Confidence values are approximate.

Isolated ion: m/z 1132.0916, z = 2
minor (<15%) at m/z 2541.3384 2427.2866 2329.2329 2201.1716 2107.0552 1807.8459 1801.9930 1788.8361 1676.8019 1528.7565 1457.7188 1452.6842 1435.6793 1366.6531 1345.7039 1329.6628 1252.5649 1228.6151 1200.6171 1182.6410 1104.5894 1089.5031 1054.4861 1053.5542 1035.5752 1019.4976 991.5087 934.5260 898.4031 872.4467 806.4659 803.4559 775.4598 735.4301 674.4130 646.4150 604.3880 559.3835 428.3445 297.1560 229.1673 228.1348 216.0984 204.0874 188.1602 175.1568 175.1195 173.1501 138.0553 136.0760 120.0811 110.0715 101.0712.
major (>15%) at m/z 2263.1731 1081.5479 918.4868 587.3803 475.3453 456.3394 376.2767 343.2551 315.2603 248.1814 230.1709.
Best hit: (+229.16)-LLMSEDYFTQAMEVK(+229.16) (almost certain)
Modifications: a TMT 6/10/11-plex tag on the N-terminus and a TMT 6/10/11-plex tag on K15 | Molecular formula: C96[13C]8H165N19[15N]2O30S2 | Calculated mass: 2262.1682 Da | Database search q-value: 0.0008 | Protein match: Leucine-rich PPR motif-containing protein, mitochondrial (LRPPRC, P42704) | Position in protein: 1076-1090 | Taxon: Homo sapiens
Assignments: 101.07 = Imm-Q, 120.08 = Imm-F, 136.08 = Imm-Y, 230.17 = whole tag, 315.26 = a1, 343.26 = b1, 376.28 = y1, 428.34 = a2, 456.34 = b2, 475.35 = y2, 559.38 = a3, 587.38 = b3, 604.39 = y3, 646.42 = a4, 674.41 = b4, 735.43 = y4, 775.46 = a5, 803.46 = b5, 806.47 = y5, 918.49 = b6, 934.53 = y6, 1035.58 = y7, 1053.55 = a7, 1081.55 = b7, 1182.64 = y8, 1200.62 = a8, 1228.62 = b8, 1329.66 = b9, 1345.70 = y9, 1457.72 = b10, 1528.76 = b11, 1676.80 = y12, 1788.84 = b13, 1807.85 = y13, 2263.17 = prec

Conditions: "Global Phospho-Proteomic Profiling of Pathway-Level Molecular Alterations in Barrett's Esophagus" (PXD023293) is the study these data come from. The sample was prepared from Homo sapiens. Experimental condition: material: esophageal biopsy; multiplexed: Barrett's esophagus, paired adjacent normal and non-Barrett's control biopsies. Peptides were produced with trypsin as the protease. Spectra were acquired on Q Exactive HF-X. The software merged each recognised isotope cluster into one peak at charge 1.